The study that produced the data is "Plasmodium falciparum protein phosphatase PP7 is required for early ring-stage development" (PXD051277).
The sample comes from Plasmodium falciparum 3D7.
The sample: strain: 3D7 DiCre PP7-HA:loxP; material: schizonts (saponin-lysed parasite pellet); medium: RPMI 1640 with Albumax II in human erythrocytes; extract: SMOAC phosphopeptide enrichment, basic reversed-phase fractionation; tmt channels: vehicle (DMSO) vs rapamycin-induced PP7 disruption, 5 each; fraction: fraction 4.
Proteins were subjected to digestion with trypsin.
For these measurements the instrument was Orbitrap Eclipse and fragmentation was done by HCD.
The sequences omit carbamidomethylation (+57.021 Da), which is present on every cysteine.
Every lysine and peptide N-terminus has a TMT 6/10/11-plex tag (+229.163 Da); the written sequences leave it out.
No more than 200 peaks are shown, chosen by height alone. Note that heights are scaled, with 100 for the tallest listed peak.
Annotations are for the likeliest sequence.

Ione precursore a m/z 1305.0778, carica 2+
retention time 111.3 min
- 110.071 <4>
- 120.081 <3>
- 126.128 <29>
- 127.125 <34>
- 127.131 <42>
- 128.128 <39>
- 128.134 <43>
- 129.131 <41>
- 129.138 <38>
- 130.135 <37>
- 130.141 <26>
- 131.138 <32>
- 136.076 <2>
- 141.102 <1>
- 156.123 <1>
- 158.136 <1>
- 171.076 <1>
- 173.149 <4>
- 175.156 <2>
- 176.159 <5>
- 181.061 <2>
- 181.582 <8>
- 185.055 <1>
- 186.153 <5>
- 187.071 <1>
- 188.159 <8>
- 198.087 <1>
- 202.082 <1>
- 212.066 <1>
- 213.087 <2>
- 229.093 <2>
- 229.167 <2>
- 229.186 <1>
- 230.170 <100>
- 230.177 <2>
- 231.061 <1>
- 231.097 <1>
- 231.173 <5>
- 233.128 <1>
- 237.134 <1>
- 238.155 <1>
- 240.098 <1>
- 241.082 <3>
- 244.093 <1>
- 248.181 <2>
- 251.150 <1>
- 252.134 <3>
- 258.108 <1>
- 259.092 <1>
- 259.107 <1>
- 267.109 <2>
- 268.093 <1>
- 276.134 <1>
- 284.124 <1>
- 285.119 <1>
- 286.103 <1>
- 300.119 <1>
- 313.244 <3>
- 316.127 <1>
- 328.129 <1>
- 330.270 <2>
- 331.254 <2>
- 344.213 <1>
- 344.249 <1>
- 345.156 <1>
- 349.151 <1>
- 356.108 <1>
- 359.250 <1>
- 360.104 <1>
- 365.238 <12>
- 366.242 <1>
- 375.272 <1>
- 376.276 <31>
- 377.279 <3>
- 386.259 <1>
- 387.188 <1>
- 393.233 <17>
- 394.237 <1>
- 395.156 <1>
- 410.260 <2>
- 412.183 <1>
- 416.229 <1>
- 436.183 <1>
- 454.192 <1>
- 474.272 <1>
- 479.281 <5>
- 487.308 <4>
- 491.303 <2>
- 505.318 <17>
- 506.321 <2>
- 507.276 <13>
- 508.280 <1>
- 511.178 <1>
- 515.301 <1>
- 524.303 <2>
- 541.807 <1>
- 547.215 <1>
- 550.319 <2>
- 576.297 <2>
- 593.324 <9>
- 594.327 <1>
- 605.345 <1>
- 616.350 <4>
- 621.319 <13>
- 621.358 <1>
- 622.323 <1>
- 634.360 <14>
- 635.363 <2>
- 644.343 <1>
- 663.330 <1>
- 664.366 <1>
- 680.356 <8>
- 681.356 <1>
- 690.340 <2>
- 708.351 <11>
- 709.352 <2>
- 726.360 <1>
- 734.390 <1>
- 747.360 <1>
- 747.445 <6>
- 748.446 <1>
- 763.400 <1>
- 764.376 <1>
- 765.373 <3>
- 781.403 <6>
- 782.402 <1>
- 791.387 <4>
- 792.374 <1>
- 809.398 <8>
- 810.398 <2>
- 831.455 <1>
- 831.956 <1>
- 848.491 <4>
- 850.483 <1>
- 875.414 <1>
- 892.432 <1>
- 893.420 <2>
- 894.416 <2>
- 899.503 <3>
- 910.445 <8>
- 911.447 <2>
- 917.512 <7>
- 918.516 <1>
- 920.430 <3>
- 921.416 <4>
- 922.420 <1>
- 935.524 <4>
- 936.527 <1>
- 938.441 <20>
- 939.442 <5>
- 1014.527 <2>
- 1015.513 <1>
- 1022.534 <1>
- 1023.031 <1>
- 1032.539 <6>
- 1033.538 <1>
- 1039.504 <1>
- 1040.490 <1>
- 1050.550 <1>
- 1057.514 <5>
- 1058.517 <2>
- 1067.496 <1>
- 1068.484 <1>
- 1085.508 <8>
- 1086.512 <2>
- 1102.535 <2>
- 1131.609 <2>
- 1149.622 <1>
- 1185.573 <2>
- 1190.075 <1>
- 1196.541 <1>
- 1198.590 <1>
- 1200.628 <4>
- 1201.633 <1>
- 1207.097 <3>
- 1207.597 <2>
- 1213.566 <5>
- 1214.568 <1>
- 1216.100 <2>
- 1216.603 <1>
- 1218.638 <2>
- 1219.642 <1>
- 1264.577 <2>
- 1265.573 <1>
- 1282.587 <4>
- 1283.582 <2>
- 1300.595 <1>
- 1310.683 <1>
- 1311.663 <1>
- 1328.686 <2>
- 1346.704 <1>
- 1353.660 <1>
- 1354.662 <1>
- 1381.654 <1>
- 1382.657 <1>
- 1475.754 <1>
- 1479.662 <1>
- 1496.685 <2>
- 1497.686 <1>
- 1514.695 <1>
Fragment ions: 376.276 y1, 505.318 y2, 634.360 y3, 747.445 y4, 848.491 y5, 393.233 b1, 507.276 b2, 621.319 b3, 708.351 b4, 809.398 b5, 938.441 b6, 1085.508 b7, 1213.566 b8, 359.250 y1-NH3, 487.308 y2-H2O, 616.350 y3-H2O, 917.512 y6-H3PO4, 1032.539 y7-H3PO4, 1131.609 y8-H3PO4, 690.340 b4-H2O, 791.387 b5-H2O, 792.374 b5-NH3, 920.430 b6-H2O, 921.416 b6-NH3, 1067.496 b7-H2O, 1068.484 b7-NH3, 1196.541 b8-NH3, 1282.587 b9-H3PO4, 1381.654 b10-H3PO4, 1496.685 b11-H3PO4, 365.238 a1, 479.281 a2, 593.324 a3, 680.356 a4, 781.403 a5, 910.445 a6, 1057.514 a7, 1185.573 a8, 202.082 internal-NS, 213.087 internal-TE-H2O, 229.093 internal-NN, 231.097 internal-TE, 241.082 internal-EE-H2O, 259.092 internal-EE, 276.134 internal-FQ, 316.127 internal-NNS, 511.178 internal-S[Phospho]TIE, 120.081 imm F, 136.076 imm Y, 230.170 intact tag, 126.128 reporter, 127.125 reporter, 127.131 reporter, 128.128 reporter, 128.134 reporter, 129.131 reporter, 129.138 reporter, 130.135 reporter, 130.141 reporter, 131.138 reporter, 366.242 a1 M+1, 377.279 y1 M+1, 394.237 b1 M+1, 506.321 y2 M+1, 508.280 b2 M+1, 594.327 a3 M+1, 622.323 b3 M+1, 635.363 y3 M+1, 681.356 a4 M+1, 709.352 b4 M+1, 748.446 y4 M+1, 782.402 a5 M+1, 810.398 b5 M+1, 911.447 a6 M+1, 918.516 y6-H3PO4 M+1, 922.420 b6-NH3 M+1, 939.442 b6 M+1, 1033.538 y7-H3PO4 M+1, 1058.517 a7 M+1, 1086.512 b7 M+1, 1214.568 b8 M+1, 1283.582 b9-H3PO4 M+1, 1382.657 b10-H3PO4 M+1, 1497.686 b11-H3PO4 M+1
Possible peptides:
- YNNSTEFQS[Phospho]VDS[Phospho]TIEEK (confidence 0.95)
Formula: C100[13C]8H169N23[15N]2O45P2
Calculated mass: 2608.1389 Da
Share of listed intensity explained: 81%
Source protein: Syntaxin, Qa-SNARE family (PF3D7_1104100, Q8IIW1)
Measured neutral mass: 2608.141 Da